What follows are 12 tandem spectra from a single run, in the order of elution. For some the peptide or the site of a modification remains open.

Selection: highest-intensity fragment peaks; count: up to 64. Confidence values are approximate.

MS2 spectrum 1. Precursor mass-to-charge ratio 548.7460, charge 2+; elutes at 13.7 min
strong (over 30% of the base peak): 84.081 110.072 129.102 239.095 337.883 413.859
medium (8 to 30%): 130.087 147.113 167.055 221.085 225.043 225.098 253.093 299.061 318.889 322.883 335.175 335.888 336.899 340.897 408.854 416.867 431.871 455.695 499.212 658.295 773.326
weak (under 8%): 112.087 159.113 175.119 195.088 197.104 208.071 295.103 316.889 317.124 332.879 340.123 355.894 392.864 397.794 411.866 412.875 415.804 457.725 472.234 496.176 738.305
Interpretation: VSHDGEHGMK, 99%
Peak annotations: immonium K-NH3 84.08, immonium H 110.07, y1-H2O+ 129.10, y1-NH3+ 130.09, y1+ 147.11, a2+ 159.11, y3+ 335.18, internal SHD 340.12, y8++ 455.70, y4+ 472.23, y9++ 499.21, y6+ 658.30, y7+ 773.33

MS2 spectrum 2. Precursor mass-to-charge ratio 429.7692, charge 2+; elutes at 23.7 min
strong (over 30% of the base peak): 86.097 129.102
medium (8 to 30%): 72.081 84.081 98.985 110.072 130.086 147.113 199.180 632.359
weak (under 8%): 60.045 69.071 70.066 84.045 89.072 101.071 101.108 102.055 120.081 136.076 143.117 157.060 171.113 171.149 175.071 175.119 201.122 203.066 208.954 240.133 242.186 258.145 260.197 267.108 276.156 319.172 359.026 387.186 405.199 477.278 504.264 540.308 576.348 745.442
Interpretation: ILKVEEK, 98%
Peak annotations: immonium V 72.08, immonium E-H2O 84.05, immonium K-NH3 84.08, immonium L/I 86.10, immonium K 101.11, immonium E 102.06, y1-H2O+ 129.10, y1-NH3+ 130.09, y1+ 147.11, a2+ 199.18, internal LK 242.19, y2-H2O+ 258.15, y2+ 276.16, y3-H2O+ 387.19, y3+ 405.20, y4+ 504.26, y5+ 632.36, y6+ 745.44

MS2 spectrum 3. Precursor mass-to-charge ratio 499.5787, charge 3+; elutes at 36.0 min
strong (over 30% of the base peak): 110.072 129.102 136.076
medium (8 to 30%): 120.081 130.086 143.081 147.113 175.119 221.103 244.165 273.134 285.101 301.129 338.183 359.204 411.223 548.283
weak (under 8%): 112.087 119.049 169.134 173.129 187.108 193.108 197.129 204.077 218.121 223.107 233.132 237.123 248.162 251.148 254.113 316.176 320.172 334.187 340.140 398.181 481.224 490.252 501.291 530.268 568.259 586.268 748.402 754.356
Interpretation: no reliable match

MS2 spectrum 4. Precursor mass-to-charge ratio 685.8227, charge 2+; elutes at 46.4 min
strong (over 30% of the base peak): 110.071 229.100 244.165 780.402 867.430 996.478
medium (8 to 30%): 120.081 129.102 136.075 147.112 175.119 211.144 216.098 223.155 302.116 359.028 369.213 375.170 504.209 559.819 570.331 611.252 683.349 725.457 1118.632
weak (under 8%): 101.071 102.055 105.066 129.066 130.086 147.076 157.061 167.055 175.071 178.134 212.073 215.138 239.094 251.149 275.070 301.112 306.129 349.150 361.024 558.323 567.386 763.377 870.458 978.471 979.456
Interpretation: unknown

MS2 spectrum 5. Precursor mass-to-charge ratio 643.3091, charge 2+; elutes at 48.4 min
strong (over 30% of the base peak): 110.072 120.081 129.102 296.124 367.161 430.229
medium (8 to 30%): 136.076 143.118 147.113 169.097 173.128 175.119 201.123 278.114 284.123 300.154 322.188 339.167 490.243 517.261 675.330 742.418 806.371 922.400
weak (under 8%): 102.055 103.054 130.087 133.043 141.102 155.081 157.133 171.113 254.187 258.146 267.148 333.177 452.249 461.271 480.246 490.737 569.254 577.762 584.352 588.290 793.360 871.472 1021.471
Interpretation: not identified

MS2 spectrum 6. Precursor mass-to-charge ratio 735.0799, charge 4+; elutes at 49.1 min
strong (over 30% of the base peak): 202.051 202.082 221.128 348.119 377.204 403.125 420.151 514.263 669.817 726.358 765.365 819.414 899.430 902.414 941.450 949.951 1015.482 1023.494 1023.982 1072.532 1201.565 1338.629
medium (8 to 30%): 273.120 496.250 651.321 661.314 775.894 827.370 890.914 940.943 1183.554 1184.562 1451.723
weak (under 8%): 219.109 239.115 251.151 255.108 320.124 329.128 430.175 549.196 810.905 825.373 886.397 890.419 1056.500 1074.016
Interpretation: unassigned

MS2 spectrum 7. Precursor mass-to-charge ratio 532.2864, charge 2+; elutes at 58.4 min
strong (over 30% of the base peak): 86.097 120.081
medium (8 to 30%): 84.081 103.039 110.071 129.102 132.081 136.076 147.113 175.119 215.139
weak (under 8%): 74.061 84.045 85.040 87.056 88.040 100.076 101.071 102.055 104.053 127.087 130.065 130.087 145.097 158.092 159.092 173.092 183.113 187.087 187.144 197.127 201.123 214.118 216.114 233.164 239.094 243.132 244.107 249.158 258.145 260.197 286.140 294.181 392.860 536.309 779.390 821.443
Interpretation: IEGVELEFK, 50%
Peak annotations: immonium E-H2O 84.05, immonium K-NH3 84.08, immonium L/I 86.10, immonium E 102.06, immonium F 120.08, y1-H2O+ 129.10, y1-NH3+ 130.09, y1+ 147.11, a2+ 215.14, b2+ 243.13, internal EGV 286.14, y2+ 294.18, y4+ 536.31, y7+ 821.44

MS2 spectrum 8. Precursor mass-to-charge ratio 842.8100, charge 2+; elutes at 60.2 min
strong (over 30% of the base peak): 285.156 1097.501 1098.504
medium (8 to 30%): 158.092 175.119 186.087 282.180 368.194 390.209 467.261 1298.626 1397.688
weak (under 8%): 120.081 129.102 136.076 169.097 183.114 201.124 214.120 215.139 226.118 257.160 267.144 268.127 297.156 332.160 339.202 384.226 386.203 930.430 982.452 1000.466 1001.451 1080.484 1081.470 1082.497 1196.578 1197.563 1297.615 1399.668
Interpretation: unknown

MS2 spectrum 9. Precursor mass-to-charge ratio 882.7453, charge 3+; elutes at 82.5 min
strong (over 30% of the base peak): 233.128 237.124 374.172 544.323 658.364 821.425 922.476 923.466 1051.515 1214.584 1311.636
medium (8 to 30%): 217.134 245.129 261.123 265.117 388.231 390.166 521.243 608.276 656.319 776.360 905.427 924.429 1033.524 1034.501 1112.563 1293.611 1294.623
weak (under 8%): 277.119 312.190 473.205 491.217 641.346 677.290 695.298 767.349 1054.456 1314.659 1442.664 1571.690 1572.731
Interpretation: unidentified

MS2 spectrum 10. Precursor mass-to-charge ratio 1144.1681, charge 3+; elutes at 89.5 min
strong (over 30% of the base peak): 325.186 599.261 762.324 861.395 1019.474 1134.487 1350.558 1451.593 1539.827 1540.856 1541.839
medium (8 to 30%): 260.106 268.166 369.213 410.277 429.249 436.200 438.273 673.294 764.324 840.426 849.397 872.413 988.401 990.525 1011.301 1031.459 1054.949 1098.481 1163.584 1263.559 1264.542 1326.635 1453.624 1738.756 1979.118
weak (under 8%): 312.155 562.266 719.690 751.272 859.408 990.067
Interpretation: no confident match

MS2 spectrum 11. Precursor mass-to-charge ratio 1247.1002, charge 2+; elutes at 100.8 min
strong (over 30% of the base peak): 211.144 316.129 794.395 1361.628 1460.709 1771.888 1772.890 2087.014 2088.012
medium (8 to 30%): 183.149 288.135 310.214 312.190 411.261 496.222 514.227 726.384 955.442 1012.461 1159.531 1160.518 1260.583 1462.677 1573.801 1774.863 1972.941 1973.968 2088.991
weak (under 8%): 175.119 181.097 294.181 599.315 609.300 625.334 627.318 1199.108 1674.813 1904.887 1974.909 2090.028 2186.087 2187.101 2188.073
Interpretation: unknown

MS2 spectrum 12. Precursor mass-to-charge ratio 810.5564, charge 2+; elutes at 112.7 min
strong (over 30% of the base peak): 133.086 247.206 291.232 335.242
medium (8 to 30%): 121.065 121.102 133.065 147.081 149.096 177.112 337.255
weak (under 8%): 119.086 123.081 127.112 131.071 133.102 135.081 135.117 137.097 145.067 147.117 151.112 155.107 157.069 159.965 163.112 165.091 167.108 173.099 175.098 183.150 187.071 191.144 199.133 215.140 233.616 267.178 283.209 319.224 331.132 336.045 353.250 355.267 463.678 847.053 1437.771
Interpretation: no reliable match

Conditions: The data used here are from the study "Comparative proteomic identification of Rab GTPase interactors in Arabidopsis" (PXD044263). Origin (species): Arabidopsis thaliana. The sample: strain: Col-0; material: roots; treatment: naphthyl acetic acid; dose: 5 µM; time: 3 days after treatment (17 days growth); medium: 0.3x Murashige and Skoog, 1% sucrose, liquid; extract: anti-GFP co-immunoprecipitation of crosslinked microsomes. Enzyme used for proteolysis: trypsin. MS used: Q Exactive.